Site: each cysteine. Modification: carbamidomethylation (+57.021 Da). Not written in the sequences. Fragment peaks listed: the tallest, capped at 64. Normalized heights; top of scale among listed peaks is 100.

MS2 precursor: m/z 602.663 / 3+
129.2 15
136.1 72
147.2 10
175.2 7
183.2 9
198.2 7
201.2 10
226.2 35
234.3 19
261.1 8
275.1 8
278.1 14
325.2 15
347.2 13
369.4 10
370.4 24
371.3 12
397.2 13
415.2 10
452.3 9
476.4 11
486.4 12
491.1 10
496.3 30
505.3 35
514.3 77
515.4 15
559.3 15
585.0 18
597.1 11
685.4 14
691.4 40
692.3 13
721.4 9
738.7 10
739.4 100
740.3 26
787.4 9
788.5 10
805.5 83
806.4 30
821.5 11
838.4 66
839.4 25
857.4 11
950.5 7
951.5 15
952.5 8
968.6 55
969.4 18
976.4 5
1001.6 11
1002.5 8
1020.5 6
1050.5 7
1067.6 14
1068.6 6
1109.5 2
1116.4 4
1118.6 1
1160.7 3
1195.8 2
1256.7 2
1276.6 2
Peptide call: KGQTVPQVYNSVSALSK
Match confidence: very strong, 99%
Monoisotopic mass: 1804.9683 Da
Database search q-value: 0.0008
Residues whose order the peaks leave open: K1-T4, S11-V12, S13-A14
What each peak is:
129.2 15 y1-H2O
136.1 72 Imm-Y
147.2 10 y1
175.2 7 none
183.2 9 none
198.2 7 none
201.2 10 none
226.2 35 none
234.3 19 y2
261.1 8 none
275.1 8 none
278.1 14 none
325.2 15 none
347.2 13 y3
369.4 10 none
370.4 24 b7++
371.3 12 none
397.2 13 b4-H2O
415.2 10 b4
452.3 9 none
476.4 11 none
486.4 12 none
491.1 10 none
496.3 30 b5-H2O
505.3 35 y5
514.3 77 b5
515.4 15 b5 isotope
559.3 15 none
585.0 18 none
597.1 11 none
685.4 14 none
691.4 40 y7
692.3 13 y7 isotope
721.4 9 b14-H2O++ or b7-H2O
738.7 10 none
739.4 100 b7
740.3 26 b7 isotope
787.4 9 none
788.5 10 none
805.5 83 y8
806.4 30 y8 isotope
821.5 11 b16-H2O++ or b8-NH3
838.4 66 b8
839.4 25 none
857.4 11 none
950.5 7 y9-H2O
951.5 15 y9-NH3
952.5 8 y9-NH3 isotope
968.6 55 y9
969.4 18 y9 isotope
976.4 5 none
1001.6 11 b9
1002.5 8 b9 isotope
1020.5 6 none
1050.5 7 y10-NH3
1067.6 14 y10
1068.6 6 y10 isotope
1109.5 2 none
1116.4 4 none
1118.6 1 none
1160.7 3 none
1195.8 2 y11
1256.7 2 none
1276.6 2 none

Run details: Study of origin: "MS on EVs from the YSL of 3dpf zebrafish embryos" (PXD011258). Derived from Danio rerio. Experimental condition: material: extracellular vesicles. The proteins were cleaved with trypsin. Mass spectrometer LTQ Orbitrap, fragmentation HCD. MS2 resolution: low (0.5 m/z tolerance).